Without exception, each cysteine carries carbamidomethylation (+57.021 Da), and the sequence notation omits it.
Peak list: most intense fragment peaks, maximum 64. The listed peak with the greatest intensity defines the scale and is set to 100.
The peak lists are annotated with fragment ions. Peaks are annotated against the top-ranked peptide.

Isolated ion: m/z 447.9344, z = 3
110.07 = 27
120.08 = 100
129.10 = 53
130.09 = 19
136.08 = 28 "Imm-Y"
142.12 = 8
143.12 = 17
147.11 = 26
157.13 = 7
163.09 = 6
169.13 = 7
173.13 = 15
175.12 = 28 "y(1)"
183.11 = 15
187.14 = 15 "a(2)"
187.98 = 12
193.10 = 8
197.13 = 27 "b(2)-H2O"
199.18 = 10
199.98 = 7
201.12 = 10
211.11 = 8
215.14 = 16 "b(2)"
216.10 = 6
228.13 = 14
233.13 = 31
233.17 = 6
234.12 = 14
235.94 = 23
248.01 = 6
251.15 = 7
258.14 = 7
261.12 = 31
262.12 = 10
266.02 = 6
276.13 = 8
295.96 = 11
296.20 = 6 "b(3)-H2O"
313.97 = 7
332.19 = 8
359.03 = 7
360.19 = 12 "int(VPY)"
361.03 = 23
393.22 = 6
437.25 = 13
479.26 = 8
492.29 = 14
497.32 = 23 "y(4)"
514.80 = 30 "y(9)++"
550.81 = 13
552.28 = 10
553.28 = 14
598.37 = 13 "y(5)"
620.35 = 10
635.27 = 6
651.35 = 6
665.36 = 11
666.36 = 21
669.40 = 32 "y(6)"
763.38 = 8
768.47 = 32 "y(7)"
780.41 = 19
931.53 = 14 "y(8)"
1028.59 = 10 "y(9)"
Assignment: ITVPYVATPKPR
Confidence in the match: 0.99
Modifications: none
Molecular formula: C63H104N16O16
Precursor error: -0.2 ppm
Matched intensity: 28%
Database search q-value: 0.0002

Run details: This sample is of Tenebrio molitor origin. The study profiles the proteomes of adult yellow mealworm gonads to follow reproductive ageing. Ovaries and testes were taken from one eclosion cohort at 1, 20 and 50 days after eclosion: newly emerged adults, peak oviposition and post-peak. Peptides were produced with trypsin as the protease. Fragment spectra were generated by HCD and measured on Q Exactive HF.